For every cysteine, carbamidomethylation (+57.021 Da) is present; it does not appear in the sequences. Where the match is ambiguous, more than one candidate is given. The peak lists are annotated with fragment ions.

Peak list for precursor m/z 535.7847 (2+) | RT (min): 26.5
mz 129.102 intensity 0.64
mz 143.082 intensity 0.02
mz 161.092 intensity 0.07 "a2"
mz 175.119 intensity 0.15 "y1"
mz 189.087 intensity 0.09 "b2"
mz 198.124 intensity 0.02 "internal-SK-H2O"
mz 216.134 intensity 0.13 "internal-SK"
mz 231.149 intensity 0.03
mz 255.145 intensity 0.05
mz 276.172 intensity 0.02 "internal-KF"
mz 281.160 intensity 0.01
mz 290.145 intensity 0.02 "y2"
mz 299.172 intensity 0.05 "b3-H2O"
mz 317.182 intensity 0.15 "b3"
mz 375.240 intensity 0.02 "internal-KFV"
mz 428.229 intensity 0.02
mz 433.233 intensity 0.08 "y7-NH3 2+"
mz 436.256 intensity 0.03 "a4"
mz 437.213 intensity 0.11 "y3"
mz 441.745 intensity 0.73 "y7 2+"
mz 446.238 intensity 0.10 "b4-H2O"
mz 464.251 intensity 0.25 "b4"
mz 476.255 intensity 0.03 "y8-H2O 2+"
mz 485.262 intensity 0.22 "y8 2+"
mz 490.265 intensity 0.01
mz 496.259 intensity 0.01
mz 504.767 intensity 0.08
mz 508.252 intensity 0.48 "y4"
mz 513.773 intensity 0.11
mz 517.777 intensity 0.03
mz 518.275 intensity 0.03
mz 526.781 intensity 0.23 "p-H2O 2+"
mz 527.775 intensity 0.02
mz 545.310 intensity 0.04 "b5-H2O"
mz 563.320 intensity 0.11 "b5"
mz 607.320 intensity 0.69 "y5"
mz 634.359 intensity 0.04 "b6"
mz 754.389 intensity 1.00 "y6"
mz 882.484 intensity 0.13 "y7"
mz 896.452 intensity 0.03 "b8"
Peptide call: TSKFVAFDR
ID confidence: 0.99
Elemental formula: C49H75N13O14; Error: -0.7 ppm; Matched intensity: 83%; Neutral mass: 1069.555 Da

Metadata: Sample conditions: run type: standard. Frag. method: HCD. Sample: chemically synthesised peptides.